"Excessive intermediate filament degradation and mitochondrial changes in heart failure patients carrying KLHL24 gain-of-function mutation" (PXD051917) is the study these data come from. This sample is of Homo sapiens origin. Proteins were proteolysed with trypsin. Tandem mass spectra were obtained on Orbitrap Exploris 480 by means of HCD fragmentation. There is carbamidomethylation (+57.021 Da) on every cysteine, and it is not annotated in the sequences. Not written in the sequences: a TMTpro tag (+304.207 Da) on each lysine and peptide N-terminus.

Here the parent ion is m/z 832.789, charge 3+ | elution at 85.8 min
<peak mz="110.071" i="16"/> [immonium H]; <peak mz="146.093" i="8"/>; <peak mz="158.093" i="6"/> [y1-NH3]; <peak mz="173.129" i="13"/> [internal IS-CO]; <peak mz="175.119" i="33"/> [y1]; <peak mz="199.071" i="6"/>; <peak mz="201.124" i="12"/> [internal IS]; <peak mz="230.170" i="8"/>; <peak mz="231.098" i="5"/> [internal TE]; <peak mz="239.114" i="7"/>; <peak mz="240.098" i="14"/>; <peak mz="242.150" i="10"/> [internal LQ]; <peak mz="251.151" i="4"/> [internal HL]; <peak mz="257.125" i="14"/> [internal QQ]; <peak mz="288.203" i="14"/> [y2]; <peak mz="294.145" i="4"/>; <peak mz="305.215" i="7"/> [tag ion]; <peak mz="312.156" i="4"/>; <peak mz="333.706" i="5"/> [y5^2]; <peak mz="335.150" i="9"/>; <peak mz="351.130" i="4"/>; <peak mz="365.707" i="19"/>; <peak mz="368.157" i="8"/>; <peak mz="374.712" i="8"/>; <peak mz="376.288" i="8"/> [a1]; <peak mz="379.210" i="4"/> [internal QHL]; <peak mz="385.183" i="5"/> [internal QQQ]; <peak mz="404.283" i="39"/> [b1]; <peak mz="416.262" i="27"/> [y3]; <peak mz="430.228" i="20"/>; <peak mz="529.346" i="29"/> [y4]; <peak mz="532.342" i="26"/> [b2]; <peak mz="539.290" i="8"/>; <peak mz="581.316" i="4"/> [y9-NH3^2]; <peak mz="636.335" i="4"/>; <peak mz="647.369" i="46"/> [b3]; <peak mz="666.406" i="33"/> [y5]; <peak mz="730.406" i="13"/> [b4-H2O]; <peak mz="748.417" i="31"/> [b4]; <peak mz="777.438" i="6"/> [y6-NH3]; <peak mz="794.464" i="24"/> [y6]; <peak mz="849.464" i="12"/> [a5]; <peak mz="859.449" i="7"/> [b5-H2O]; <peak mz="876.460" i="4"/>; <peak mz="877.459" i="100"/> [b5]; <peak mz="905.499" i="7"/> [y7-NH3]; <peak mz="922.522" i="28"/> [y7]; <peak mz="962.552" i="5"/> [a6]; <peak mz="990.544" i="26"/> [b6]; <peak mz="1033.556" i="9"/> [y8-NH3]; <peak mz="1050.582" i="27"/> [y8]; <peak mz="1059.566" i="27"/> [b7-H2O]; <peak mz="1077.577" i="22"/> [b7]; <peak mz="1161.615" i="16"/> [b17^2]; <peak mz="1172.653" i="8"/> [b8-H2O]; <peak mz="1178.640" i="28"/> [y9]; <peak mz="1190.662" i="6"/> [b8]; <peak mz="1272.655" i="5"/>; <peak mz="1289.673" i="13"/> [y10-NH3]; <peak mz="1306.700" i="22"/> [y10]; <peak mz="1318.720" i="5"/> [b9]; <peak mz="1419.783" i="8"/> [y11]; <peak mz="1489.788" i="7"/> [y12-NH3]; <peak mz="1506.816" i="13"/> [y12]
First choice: VQDTEISLQQQQQHLQLR [0.99]
Monoisotopic mass: 2495.3417 Da
Bonds covered: 17 of 17
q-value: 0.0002
Precursor neutral mass: 2495.345 Da